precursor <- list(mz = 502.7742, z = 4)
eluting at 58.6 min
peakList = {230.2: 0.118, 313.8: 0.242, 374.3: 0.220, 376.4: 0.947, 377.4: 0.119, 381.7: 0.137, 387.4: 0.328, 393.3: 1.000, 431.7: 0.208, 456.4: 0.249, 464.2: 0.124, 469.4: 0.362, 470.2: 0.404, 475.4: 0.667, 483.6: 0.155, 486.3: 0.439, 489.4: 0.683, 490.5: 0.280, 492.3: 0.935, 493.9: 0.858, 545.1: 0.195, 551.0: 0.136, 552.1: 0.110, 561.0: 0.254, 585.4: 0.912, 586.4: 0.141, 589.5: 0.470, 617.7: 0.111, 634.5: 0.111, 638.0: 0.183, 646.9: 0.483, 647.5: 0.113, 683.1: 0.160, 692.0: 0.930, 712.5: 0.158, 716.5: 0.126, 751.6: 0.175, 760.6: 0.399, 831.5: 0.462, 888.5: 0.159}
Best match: [+229.1629]-LLEMDGHNQDHLK[+229.1629]
Probability: 99%
Calculated mass: 2007.0613 Da
Backbone bonds with an ion: 10 of 12
Protein match: Kinase suppressor of Ras 1 (KSR1, Q8IVT5)
Order taken from the database: L1-L2, N8-Q9
Fragment matches: 393.3 y8 3+, 376.4 y1, 492.3 y6 2+, 692.0 b10 2+, 585.4 b3, 489.4 y2, 475.4 y10 3+, 646.9 y9 2+, 589.5 y8 2+, 831.5 b5, 760.6 b11 2+, 490.5 y2 isotope, 561.0 y7 2+, 456.4 b2, 313.8 y3 2+, 374.3 y7 3+, 431.7 y9 3+, 545.1 b12 3+, 638.0 y9-H2O 2+, 751.6 b11-H2O 2+, 683.1 b10-H2O 2+, 888.5 b6, 712.5 y10 2+, 586.4 b3 isotope, 716.5 b4, 377.4 y1 isotope, 634.5 b9 2+

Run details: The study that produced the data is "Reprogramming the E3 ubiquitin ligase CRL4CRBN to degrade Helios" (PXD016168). Sample organism: Homo sapiens. Proteins were cut into peptides with trypsin. MS/MS on Orbitrap Fusion Lumos, fragmentation by CID. MS2 resolution: low (0.5 m/z tolerance).